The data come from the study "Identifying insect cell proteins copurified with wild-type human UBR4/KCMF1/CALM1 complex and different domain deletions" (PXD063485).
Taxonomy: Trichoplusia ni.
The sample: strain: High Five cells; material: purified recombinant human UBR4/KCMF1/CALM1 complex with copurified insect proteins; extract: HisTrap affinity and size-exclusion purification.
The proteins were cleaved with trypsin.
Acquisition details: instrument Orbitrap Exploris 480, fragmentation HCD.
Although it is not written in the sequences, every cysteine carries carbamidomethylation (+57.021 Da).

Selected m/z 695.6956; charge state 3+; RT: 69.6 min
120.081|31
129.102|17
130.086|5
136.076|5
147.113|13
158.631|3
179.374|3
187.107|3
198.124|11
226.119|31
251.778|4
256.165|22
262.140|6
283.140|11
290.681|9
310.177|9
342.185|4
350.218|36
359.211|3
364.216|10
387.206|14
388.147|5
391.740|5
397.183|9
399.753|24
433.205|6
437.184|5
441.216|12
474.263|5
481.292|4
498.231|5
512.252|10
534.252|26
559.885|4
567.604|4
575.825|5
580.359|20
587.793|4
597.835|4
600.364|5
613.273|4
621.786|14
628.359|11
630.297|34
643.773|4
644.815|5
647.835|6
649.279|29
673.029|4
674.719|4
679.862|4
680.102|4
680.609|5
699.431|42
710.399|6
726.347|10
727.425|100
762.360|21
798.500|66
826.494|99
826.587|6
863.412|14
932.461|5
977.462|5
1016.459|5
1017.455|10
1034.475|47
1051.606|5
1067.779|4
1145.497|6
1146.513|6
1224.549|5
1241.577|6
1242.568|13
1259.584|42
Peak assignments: y1 (147.113), y2 (262.140), y4 (433.205), y5 (534.252), y6 (649.279), y7 (762.360), y8 (863.412), y9 (977.462), y10 (1034.475), y12 (1259.584), y12^2+ (630.297), b5 (580.359), b5^2+ (290.681), b6 (727.425), b6^2+ (364.216), b7 (826.494), b9 (1051.606), y1-H2O (129.102), y1-NH3 (130.086), y10-H2O (1016.459), y10-NH3 (1017.455), y11-NH3 (1145.497), y12-H2O (1241.577), y12-NH3 (1242.568), y12-NH3^2+ (621.786), b6-NH3 (710.399), a6 (699.431), a7 (798.500), internal PQ-CO (198.124), internal PQ (226.119), internal PQG (283.140), internal DTGN (388.147), internal PQGN (397.183), internal PQGNT (498.231), internal PRINF (628.359), Imm-F (120.081)
Interpretation: VPRINFVPQGNTIDTGNDK (0.99)
Modifications: none | Chemical formula: C90H145N27O30 | Calculated mass: 2084.0651 Da | Protein: Uncharacterized protein LOC113504102 (LOC113504102, A0A7E5WMQ4) | Location: 134-152 | Observed mass: 2084.065 Da | Order taken from the database: V1-N5, P8-Q9, G16-N17